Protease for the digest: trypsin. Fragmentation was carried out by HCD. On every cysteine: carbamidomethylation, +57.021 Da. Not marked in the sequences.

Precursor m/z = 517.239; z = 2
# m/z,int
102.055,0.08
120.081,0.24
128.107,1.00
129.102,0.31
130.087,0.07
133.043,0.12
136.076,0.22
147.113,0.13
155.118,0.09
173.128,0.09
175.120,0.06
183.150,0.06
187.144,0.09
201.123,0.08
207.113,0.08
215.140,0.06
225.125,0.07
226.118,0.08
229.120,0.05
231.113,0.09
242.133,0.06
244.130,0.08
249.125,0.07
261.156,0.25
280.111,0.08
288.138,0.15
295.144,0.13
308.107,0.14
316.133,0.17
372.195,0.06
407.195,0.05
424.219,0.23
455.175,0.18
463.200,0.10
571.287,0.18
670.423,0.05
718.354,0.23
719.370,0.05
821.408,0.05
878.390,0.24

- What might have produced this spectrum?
  * (ac)-LCFFYNK	very likely

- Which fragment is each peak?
  147.113 [y1]; 261.156 [y2]; 424.219 [y3]; 571.287 [y4]; 718.354 [y5]; 878.390 [y6]; 316.133 [b2]; 463.200 [b3]; 129.102 [y1-18]; 130.087 [y1-17]; 244.130 [y2-17]; 407.195 [y3-17]; 128.107 [a1]; 288.138 [a2]; 280.111 [CF-28 internal]; 295.144 [FF internal]; 308.107 [CF internal]; 455.175 [CFF internal]; 120.081 [Imm-F]; 133.043 [Imm-C(cam)]; 136.076 [Imm-Y]